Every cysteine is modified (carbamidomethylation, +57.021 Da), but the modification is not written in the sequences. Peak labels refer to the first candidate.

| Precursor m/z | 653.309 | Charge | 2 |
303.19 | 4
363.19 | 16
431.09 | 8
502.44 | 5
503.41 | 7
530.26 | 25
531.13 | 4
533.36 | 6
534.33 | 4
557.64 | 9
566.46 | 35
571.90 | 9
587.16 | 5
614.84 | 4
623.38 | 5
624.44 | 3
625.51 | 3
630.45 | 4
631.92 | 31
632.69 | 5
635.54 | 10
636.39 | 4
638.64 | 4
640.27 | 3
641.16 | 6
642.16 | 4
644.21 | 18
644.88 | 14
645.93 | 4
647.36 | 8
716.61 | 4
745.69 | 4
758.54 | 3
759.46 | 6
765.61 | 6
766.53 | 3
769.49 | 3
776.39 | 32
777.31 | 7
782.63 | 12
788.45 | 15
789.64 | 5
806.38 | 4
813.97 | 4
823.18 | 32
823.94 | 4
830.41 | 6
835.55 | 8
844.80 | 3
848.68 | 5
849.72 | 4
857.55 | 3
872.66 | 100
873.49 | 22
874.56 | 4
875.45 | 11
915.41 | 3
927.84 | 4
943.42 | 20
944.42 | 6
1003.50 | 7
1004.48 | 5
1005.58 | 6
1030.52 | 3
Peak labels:
y10^2	566.46
y7	776.39
b4	530.26
b8	943.42
p-H2O^2	644.21
y3	363.19
y8	875.45
y6	647.36
b3	431.09
y9	1003.50
y7 13C	777.31
b8 13C	944.42
b7	830.41
y5	533.36
y9 13C	1004.48
b4 13C	531.13
b2	303.19
a8	915.41
b9	1030.52
Best match: (+43.01)-MQQVENGLSEK, 90%
Calculated mass: 1304.6031 Da; Cleavages seen: 9 of 10; Protein match: Plasma serine protease inhibitor (SERPINA5, P05154); Location: 275-285; Neutral mass: 1304.603 Da; Stretches of unproven order: E10-K11

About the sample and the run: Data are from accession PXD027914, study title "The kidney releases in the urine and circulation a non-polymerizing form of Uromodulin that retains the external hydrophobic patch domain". The origin of the sample is Homo sapiens. Sample details: method: Orbitrap Fusion Lumos, trypsin digest, CID. Proteolysis was carried out with trypsin. Fragmentation by CID. Low-resolution MS/MS; allow 0.5 m/z on fragment masses.